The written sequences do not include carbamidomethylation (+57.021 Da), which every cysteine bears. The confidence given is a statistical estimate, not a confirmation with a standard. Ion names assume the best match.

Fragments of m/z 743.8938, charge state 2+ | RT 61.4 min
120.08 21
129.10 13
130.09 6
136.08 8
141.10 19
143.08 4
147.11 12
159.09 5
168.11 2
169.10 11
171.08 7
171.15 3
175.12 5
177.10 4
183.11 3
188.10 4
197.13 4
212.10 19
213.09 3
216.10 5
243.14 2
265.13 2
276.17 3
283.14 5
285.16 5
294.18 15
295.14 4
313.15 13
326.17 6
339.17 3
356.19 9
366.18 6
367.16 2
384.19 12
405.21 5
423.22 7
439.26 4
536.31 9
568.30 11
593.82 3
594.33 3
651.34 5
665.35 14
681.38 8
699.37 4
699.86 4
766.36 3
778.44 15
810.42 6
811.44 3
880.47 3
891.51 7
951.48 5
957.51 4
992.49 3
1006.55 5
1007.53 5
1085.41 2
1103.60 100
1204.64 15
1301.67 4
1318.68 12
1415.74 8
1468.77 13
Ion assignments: y1 +K (147.11); y2 +F (294.18); y3 +E (423.22); y4 +I (536.31); y5 +E (665.35); y6 +L (778.44); y7 +I (891.51); y8 +D (1006.55); y9 +P (1103.60); y10 +T (1204.64); y11 +N (1318.68); y12 +P (1415.74); b2 +AP (169.10); b3 +N (283.14); b4 +T (384.19); b9 (951.48); y1-H2O (129.10); y1-NH3 (130.09); y3-H2O (405.21); y10-H2O(2+) (593.82); y11-NH3 (1301.67); y11-NH3(2+) (651.34); y12-H2O(2+) (699.37); y12-NH3(2+) (699.86); b3-H2O (265.13); b4-H2O (366.18); b4-NH3 (367.16); a2 (141.10); a4 (356.19); internal-NT-CO (188.10); internal-PN (212.10); internal-PD (213.09); internal-NT (216.10); internal-LE (243.14); internal-PNT-H2O (295.14); internal-PNT (313.15); internal-PDI (326.17); internal-PDIL (439.26); internal-PDILE (568.30); internal-PDILEI (681.38); F immonium (120.08)
Assignment: APNTPDILEIEFK
How sure: 99%
Modified residues: none | Monoisotopic mass: 1485.7715 Da | Error: +1.0 ppm | Cleavages seen: 12 of 12 | Residues whose order the peaks leave open: none

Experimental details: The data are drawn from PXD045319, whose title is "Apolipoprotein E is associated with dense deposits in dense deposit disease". The sample was obtained from Homo sapiens. Conditions of this sample: material: laser-microdissected glomeruli (FFPE kidney biopsy). Digestion: trypsin.